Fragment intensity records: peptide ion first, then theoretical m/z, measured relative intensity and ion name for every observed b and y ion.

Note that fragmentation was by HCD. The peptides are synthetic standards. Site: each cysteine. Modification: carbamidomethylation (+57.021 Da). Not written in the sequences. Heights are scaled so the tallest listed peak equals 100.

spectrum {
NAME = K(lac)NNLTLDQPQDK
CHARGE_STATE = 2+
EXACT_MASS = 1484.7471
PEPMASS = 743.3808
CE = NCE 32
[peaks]
{147.11, 10} <y1>;
{262.14, 15} <y2>;
{315.17, 59} <b2>;
{390.20, 5} <y3>;
{429.21, 43} <b3>;
{487.25, 100} <y4>;
{500.26, 1} <b8^2>;
{542.29, 17} <b4>;
{615.31, 24} <y5>;
{643.34, 9} <b5>;
{670.33, 1} <b11^2>;
{730.34, 27} <y6>;
{756.43, 3} <b6>;
{843.42, 21} <y7>;
{871.45, 4} <b7>;
{944.47, 47} <y8>;
{999.51, 3} <b8>;
{1057.55, 14} <y9>;
{1171.60, 18} <y10>;
{1224.62, 1} <b10>;
{1285.64, 9} <y11>
}

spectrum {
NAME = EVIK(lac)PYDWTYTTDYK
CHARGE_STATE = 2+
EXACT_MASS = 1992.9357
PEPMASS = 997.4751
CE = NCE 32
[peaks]
{147.11, 26} <y1>;
{229.12, 100} <b2>;
{310.18, 27} <y2>;
{342.20, 30} <b3>;
{425.20, 5} <y3>;
{526.25, 8} <y4>;
{542.32, 13} <b4>;
{552.27, 1} <b8^2>;
{627.30, 33} <y5>;
{639.37, 2} <b5>;
{726.82, 5} <y11^2>;
{785.38, 1} <b12^2>;
{790.36, 18} <y6>;
{802.43, 1} <b6>;
{826.88, 10} <y12^2>;
{891.41, 24} <y7>;
{917.46, 5} <b7>;
{924.42, 1} <b14^2>;
{1077.49, 25} <y8>;
{1192.52, 17} <y9>;
{1204.59, 3} <b9>;
{1355.58, 12} <y10>;
{1452.63, 97} <y11>;
{1652.75, 4} <y12>;
{1765.83, 1} <y13>
}

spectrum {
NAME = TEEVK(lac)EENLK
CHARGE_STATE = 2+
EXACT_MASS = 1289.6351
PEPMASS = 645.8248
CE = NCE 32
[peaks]
{147.11, 100} <y1>;
{231.10, 29} <b2>;
{260.20, 15} <y2>;
{330.17, 22} <b5^2>;
{360.14, 11} <b3>;
{374.24, 23} <y3>;
{459.21, 12} <b4>;
{466.26, 1} <y7^2>;
{503.28, 16} <y4>;
{632.33, 27} <y5>;
{931.51, 31} <y7>
}

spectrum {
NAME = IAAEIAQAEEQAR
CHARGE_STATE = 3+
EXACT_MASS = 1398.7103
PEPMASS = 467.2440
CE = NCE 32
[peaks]
{175.12, 100} <y1>;
{246.16, 22} <y2>;
{256.17, 26} <b3>;
{352.17, 15} <y6^2>;
{374.21, 15} <y3>;
{385.21, 78} <b4>;
{498.29, 30} <b5>;
{503.26, 75} <y4>;
{569.33, 13} <b6>;
{608.30, 3} <y11^2>;
{632.30, 65} <y5>;
{697.39, 10} <b7>;
{703.34, 72} <y6>;
{831.40, 19} <y7>;
{902.43, 14} <y8>
}

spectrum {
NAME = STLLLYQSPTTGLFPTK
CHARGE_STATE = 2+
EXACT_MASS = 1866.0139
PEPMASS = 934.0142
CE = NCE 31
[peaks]
{147.11, 11} <y1>;
{189.09, 12} <b2>;
{248.16, 2} <y2>;
{302.17, 100} <b3>;
{345.21, 51} <y3>;
{415.26, 60} <b4>;
{492.28, 38} <y4>;
{528.34, 24} <b5>;
{605.37, 5} <y5>;
{662.39, 17} <y6>;
{670.35, 2} <y12^2>;
{763.43, 5} <y7>;
{961.54, 72} <y9>;
{1048.57, 76} <y10>;
{1176.63, 31} <y11>;
{1262.66, 7} <b12>;
{1339.69, 44} <y12>;
{1375.75, 2} <b13>;
{1452.77, 28} <y13>
}

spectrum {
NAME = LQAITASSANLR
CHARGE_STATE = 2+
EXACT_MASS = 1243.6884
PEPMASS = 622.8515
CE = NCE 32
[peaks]
{175.12, 12} <y1>;
{242.15, 91} <b2>;
{288.20, 3} <y2>;
{313.19, 80} <b3>;
{359.70, 1} <y7^2>;
{402.25, 2} <y3>;
{426.27, 4} <b4>;
{466.76, 1} <y9^2>;
{473.28, 5} <y4>;
{527.32, 1} <b5>;
{560.32, 9} <y5>;
{647.35, 23} <y6>;
{685.39, 1} <b7>;
{718.38, 36} <y7>;
{772.42, 1} <b8>;
{819.43, 95} <y8>;
{843.46, 3} <b9>;
{932.52, 37} <y9>;
{1003.55, 100} <y10>;
{1131.61, 2} <y11>
}

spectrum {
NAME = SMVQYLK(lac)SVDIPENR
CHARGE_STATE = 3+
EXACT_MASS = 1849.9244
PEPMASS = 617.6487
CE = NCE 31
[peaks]
{175.12, 42} <y1>;
{219.08, 30} <b2>;
{258.13, 42} <y4^2>;
{289.16, 22} <y2>;
{318.15, 10} <b3>;
{372.19, 2} <y6^2>;
{418.20, 8} <y3>;
{446.21, 10} <b4>;
{461.74, 4} <b7^2>;
{515.26, 100} <y4>;
{565.30, 4} <y9^2>;
{609.27, 12} <b5>;
{628.34, 46} <y5>;
{717.37, 4} <b12^2>;
{722.35, 12} <b6>;
{743.37, 47} <y6>;
{838.91, 1} <b14^2>;
{842.44, 5} <y7>;
{922.47, 3} <b7>;
{929.47, 23} <y8>;
{1009.50, 1} <b8>;
{1108.57, 1} <b9>;
{1129.58, 2} <y9>;
{1223.60, 1} <b10>
}

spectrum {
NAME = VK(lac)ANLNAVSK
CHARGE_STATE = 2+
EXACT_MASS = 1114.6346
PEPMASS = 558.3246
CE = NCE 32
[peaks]
{147.11, 26} <y1>;
{300.19, 85} <b2>;
{356.70, 1} <b6^2>;
{371.23, 21} <b3>;
{392.22, 1} <b7^2>;
{485.27, 6} <b4>;
{508.79, 26} <y9^2>;
{518.29, 12} <y5>;
{598.36, 5} <b5>;
{631.38, 11} <y6>;
{745.42, 34} <y7>;
{816.46, 100} <y8>;
{1016.57, 11} <y9>
}

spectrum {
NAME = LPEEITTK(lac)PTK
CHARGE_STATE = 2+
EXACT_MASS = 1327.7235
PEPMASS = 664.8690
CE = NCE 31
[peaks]
{147.11, 44} <y1>;
{211.14, 14} <b2>;
{248.16, 8} <y2>;
{340.19, 10} <b3>;
{345.21, 49} <y3>;
{374.22, 4} <y6^2>;
{469.23, 23} <b4>;
{492.77, 8} <b8^2>;
{541.29, 5} <b9^2>;
{582.31, 9} <b5>;
{591.82, 6} <b10^2>;
{608.33, 100} <y10^2>;
{646.38, 16} <y5>;
{683.36, 1} <b6>;
{747.42, 39} <y6>;
{860.51, 24} <y7>;
{989.55, 23} <y8>;
{1118.59, 18} <y9>;
{1182.63, 2} <b10>;
{1215.65, 6} <y10>
}

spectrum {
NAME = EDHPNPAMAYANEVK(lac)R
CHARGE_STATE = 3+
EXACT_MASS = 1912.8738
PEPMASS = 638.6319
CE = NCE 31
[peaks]
{175.12, 100} <y1>;
{240.10, 21} <b4^2>;
{245.08, 11} <b2>;
{297.12, 6} <b5^2>;
{345.65, 9} <b6^2>;
{375.24, 29} <y2>;
{381.16, 41} <b7^2>;
{382.14, 2} <b3>;
{446.68, 15} <b8^2>;
{474.30, 41} <y3>;
{476.25, 6} <y7^2>;
{479.19, 4} <b4>;
{577.29, 19} <y9^2>;
{593.23, 20} <b5>;
{599.25, 12} <b11^2>;
{661.33, 1} <y11^2>;
{717.39, 66} <y5>;
{761.32, 62} <b7>;
{788.43, 96} <y6>;
{870.39, 9} <b15^2>;
{892.36, 37} <b8>;
{951.49, 24} <y7>;
{963.40, 53} <b9>;
{1022.53, 19} <y8>;
{1126.46, 6} <b10>;
{1153.57, 4} <y9>;
{1197.50, 10} <b11>
}